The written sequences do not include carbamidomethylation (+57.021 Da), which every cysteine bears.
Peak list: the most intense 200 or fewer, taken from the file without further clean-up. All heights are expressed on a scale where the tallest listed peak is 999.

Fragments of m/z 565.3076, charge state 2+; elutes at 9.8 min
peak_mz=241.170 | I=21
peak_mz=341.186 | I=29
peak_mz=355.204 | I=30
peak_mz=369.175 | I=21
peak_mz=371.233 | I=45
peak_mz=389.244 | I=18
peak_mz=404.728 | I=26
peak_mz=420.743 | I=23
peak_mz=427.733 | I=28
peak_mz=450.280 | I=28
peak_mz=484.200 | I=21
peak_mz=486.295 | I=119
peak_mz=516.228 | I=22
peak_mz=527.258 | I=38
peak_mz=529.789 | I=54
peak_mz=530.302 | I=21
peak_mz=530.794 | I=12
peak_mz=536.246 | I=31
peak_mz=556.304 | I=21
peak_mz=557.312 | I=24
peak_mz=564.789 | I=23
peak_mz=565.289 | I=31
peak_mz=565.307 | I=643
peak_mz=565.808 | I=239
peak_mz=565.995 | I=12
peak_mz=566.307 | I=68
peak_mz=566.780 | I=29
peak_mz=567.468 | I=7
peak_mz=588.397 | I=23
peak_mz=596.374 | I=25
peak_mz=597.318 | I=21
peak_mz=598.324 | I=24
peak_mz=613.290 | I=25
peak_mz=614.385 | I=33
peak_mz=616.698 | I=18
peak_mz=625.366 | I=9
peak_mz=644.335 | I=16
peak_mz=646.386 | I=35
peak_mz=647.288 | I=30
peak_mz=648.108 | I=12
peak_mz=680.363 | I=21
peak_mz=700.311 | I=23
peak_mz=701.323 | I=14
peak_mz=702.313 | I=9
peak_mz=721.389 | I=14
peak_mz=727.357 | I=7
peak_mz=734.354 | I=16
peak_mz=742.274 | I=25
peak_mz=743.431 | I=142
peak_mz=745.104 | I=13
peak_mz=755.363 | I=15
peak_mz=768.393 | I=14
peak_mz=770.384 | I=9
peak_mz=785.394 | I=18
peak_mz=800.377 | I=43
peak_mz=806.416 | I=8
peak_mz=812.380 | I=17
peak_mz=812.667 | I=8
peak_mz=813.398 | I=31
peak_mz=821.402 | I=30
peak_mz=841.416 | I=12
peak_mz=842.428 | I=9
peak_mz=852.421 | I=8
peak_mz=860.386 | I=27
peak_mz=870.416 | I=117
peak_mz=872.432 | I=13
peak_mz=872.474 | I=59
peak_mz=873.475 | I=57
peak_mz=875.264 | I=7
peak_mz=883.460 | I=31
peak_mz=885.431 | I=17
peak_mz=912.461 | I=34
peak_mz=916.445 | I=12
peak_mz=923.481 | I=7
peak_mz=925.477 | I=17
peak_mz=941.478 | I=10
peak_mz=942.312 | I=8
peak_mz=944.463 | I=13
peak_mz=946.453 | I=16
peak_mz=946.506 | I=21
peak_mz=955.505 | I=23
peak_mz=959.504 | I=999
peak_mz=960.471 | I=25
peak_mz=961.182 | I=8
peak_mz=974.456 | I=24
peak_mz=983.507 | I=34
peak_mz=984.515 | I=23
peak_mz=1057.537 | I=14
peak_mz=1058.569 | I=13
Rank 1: AVSEEKPEIK (99%)
Modifications: none
Formula: C49H84N12O18
Calculated monoisotopic mass: 1128.6027 Da
Error: -1.8 ppm
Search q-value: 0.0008
Order not fixed by the main ion series: none
What each peak is: 389.244: y3, 486.295: y4, 614.385: y5, 743.431: y6, 872.474: y7, 959.504: y8, 1058.569: y9, 529.789: y9++, 516.228: b5, 644.335: b6, 870.416: b8, 983.507: b9, 371.233: y3-H2O, 596.374: y5-H2O, 427.733: y7-H2O++, 941.478: y8-H2O, 369.175: b4-H2O, 852.421: b8-H2O, 842.428: a8, 955.505: a9, 556.304: precursor-H2O++, 565.307: precursor++, 565.808: precursor++ isotope, 566.307: precursor++ 2nd isotope, 873.475: y7 isotope, 984.515: b9 isotope

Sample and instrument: Recorded for this sample: organism: Oncorhynchus mykiss. Proteins were subjected to digestion with trypsin. Mass spectrometer used: timsTOF Pro.